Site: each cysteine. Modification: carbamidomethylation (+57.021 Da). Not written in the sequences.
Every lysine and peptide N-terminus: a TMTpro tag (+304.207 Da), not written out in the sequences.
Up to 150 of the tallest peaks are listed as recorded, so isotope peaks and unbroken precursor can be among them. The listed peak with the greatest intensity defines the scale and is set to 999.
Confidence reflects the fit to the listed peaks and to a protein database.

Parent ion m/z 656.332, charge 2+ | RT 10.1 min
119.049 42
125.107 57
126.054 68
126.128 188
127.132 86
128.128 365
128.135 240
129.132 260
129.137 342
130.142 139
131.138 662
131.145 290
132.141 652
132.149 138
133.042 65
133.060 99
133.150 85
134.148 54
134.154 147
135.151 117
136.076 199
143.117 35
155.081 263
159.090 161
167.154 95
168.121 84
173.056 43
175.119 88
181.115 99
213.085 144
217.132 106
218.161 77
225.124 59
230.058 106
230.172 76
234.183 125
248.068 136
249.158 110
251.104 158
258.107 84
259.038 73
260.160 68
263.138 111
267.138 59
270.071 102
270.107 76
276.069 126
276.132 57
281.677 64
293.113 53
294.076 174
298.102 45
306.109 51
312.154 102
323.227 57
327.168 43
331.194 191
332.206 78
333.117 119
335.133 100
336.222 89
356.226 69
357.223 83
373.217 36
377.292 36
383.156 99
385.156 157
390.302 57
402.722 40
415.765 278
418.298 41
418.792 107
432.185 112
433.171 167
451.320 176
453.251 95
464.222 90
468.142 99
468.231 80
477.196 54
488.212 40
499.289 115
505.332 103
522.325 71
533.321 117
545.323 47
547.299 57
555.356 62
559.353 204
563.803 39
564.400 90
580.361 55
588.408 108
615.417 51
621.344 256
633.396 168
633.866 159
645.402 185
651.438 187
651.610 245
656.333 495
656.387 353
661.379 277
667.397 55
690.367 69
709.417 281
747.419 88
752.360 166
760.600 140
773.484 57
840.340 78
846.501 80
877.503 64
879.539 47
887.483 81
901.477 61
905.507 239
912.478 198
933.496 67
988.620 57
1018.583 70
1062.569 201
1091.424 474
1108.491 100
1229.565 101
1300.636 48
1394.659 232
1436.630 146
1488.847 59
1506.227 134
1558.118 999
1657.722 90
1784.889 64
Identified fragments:
* 294.076 = y2
* 418.298 = b1
* 533.321 = b2
* 661.379 = b3
* 905.507 = b5
* 1018.583 = b6
* 276.069 = y2-H2O
* 887.483 = b5-H2O
* 390.302 = a1
* 505.332 = a2
* 633.396 = a3
* 877.503 = a5
* 656.333 = p++
* 133.042 = imm C(cam)
* 126.128 = tag reporter
* 127.132 = tag reporter
* 128.128 = tag reporter
* 128.135 = tag reporter
* 129.132 = tag reporter
* 129.137 = tag reporter
* 130.142 = tag reporter
* 131.138 = tag reporter
* 131.145 = tag reporter
* 132.141 = tag reporter
* 132.149 = tag reporter
* 133.150 = tag reporter
* 134.148 = tag reporter
* 134.154 = tag reporter
* 135.151 = tag reporter
ID: LDQPFIDC
Estimated confidence: 30%
Other possibilities: none of these (prob. 70%)
Neutral mass: 1310.649 Da

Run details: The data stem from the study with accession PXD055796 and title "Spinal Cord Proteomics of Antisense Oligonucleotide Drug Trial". Biological source: Homo sapiens. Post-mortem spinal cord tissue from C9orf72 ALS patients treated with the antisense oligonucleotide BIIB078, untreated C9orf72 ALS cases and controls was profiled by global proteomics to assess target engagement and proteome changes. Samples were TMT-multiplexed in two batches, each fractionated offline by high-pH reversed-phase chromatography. Experimental condition: run type: fraction series; material: spinal cord tissue; extract: high-pH reversed-phase peptide fraction; fraction: 60. Proteins were digested with trypsin. Instrument: Orbitrap Astral; fragmentation: HCD.